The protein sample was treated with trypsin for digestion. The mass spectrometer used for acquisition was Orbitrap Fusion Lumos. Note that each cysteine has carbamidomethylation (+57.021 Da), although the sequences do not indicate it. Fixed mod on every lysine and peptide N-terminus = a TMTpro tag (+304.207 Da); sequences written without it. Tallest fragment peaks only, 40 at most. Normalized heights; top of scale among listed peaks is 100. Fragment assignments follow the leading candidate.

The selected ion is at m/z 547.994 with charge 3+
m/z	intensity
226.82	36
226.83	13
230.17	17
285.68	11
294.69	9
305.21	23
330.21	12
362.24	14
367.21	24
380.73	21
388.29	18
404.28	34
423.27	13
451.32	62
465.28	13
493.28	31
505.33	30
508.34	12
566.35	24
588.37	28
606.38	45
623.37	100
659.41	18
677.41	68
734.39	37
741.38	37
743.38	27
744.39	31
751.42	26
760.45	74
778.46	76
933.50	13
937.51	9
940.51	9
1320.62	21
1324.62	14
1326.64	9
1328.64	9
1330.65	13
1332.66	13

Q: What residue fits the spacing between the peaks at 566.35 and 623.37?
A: Between the peaks lies a gap of 57.02, matching glycine (G), for which the residue mass is 57.02.

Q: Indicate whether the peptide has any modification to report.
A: None to report.

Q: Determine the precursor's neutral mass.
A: 1640.960 Da, where the mass equals 3 times (m/z − 1.00728).

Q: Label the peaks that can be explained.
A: 451.32 -> y_1 +K, 566.35 -> y_2 +D, 623.37 -> y_3 +G, 751.42 -> y_4 +Q, 404.28 -> b_1 +V, 505.33 -> b_2 +T, 606.38 -> b_3 +T, 677.41 -> b_4 +A, 778.46 -> b_5 +T, 734.39 -> y_4-NH3, 367.21 -> y_4-H2O++, 588.37 -> b_3-H2O, 659.41 -> b_4-H2O, 760.45 -> b_5-H2O, 305.21 -> whole tag

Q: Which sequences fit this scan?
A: VTTATLQGDK
Reliability: 99%

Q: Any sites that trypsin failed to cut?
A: Zero.

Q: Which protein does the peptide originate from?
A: Protein glutaminase domain-containing protein (Bd2842, Q6MJD7), residues 65 to 74.